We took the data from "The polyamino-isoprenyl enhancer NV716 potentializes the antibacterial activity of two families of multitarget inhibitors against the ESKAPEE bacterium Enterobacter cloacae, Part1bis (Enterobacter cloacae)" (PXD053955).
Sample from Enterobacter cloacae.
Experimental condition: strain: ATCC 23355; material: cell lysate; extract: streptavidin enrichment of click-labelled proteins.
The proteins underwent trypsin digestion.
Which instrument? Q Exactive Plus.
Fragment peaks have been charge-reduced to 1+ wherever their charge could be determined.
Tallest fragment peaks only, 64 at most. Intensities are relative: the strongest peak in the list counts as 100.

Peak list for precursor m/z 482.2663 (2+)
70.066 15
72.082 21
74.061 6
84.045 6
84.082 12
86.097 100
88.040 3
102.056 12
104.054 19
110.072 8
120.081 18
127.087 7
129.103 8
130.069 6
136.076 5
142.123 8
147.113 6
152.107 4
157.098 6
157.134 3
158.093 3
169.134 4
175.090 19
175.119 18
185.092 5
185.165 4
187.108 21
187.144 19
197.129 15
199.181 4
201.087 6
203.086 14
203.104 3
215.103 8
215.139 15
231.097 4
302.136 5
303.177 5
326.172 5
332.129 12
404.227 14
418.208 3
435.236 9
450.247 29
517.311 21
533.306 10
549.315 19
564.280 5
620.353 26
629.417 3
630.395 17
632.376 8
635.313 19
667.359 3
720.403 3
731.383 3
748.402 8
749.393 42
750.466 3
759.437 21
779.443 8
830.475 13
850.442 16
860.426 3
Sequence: LTEAVGAFR
Assignment confidence: confident, 99%
Mods: none
Elemental formula: C43H70N12O13
Theoretical neutral mass: 962.5185 Da
Precursor mass error: -0.5 ppm
Explained intensity: 53%
Backbone bonds with an ion: 6 of 8
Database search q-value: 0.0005
Stretches of unproven order: G6-F8
Peak annotations: y1 (175.119), y4 (450.247), y5 (549.315), y6 (620.353), y7 (749.393), y8 (850.442), b2 (215.139), y1-NH3 (158.093), y7-H2O (731.383), b2-H2O (197.129), b3-H2O (326.172), a2 (187.144), VG-CO internal (129.103), VG internal (157.098), EA internal (201.087), TE-CO internal (203.104), TE internal (231.097), TEA internal (302.136), imm(V) (72.082), imm(T) (74.061), imm(E-H2O) (84.045), imm(L/I) (86.097), imm(E) (102.056), imm(F) (120.081)